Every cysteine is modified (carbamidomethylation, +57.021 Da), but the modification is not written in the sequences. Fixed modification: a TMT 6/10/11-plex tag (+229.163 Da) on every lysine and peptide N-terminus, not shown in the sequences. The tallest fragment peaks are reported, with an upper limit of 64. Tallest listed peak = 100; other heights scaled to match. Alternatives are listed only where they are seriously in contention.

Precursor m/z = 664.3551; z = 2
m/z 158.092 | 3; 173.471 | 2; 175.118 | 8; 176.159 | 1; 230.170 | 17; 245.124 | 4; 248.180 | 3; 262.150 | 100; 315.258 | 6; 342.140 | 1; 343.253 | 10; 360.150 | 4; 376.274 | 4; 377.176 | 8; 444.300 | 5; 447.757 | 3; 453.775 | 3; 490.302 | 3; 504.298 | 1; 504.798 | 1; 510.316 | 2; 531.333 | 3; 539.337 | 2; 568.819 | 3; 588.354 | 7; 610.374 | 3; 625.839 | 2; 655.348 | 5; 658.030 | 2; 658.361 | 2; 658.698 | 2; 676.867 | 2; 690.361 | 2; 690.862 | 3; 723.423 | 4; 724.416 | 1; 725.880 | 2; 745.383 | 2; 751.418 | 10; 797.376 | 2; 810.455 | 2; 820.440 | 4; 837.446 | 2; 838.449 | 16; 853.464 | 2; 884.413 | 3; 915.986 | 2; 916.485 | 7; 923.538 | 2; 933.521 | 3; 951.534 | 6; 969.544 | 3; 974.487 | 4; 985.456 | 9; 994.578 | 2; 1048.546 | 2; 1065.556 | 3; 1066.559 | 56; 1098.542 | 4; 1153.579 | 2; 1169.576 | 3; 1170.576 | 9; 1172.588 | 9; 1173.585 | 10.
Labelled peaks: 175.118 y1 +R; 262.150 y2 +S; 377.176 y3 +N[Deamidated]; 797.376 y7; 884.413 y8 +S; 985.456 y9 +T; 343.253 b1 +L; 444.300 b2 +T; 531.333 b3 +S; 588.354 b4 +G; 751.418 b5 +Y; 838.449 b6 +S; 951.534 b7 +I; 1066.559 b8 +N[Deamidated]; 158.092 y1-NH3; 245.124 y2-NH3; 360.150 y3-NH3; 820.440 b6-H2O; 933.521 b7-H2O; 1048.546 b8-H2O; 315.258 a1; 723.423 a5; 810.455 a6; 923.538 a7; 655.348 precursor-H2O^2; 230.170 whole tag
Peptide call: LTSGYSIN[Deamidated]SR
Probability correct: 0.99
Next best: none found
Error: -1.9 ppm | Bond coverage: 9 of 9 | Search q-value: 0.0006 | Protein: Putative proteasome protein (CTHT_0010260, G0S0J7) | Location: 62-71 | Organism: Chaetomium thermophilum | Measured neutral mass: 1326.696 Da

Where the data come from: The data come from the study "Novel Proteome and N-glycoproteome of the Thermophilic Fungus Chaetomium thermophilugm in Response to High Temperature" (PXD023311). Sample: Thermochaetoides thermophila. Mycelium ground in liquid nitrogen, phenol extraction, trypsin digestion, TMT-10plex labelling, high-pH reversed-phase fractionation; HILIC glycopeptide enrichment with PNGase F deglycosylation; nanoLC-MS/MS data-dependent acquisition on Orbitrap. Conditions of this sample: strain: CGMCC 3.17990; material: mycelium; medium: CCM medium; time: 3 days growth; temperature: 30, 50 and 55 °C mixed in one TMT set; fraction: 7. The peptides come from proteins digested with trypsin. The spectra come from Q Exactive Plus, and fragmentation was by HCD.